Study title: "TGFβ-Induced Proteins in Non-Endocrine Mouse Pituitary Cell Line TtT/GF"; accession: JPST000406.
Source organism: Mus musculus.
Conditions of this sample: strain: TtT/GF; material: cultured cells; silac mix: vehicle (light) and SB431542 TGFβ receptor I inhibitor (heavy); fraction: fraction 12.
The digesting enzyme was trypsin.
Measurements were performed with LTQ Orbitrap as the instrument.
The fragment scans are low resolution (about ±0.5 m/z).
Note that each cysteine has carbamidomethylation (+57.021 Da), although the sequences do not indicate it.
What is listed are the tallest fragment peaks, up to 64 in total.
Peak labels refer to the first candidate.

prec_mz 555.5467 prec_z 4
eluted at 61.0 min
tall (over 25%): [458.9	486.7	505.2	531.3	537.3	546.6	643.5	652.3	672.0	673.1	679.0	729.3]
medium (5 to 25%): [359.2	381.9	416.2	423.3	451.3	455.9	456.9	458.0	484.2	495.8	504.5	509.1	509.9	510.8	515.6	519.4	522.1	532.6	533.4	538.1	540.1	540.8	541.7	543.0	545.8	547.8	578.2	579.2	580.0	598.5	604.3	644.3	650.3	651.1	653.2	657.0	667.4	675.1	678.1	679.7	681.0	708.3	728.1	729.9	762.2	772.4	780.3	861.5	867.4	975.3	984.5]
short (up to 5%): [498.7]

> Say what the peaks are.
679.0 y18³⁺ or b13-H2O²⁺; 458.9 y8²⁺ or b13³⁺; 729.3 y13²⁺; 643.5 b12-H2O²⁺; 652.3 b12²⁺; 531.3 b10²⁺; 486.7 y13³⁺; 672.0 y12-H2O²⁺; 381.9 b7²⁺; 580.0 y10²⁺; 650.3 y17³⁺; 423.3 y7²⁺; 984.5 b18²⁺; 681.0 y12²⁺; 708.3 y6

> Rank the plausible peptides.
AISHEHSPSDLEAHFVPLVK[+6.0201] 0.99

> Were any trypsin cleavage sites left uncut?
None were missed.

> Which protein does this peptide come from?
Serine/threonine-protein phosphatase 2A 65 kDa regulatory subunit A alpha isoform (Ppp2r1a, Q76MZ3), residues 114 to 133.

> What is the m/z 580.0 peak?
The m/z 580.0 peak is y10²⁺, meaning the last 10 residues (LEAHFVPLVK), charge 2+.

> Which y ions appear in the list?
y6, y7, y10, y12, y13 and y17.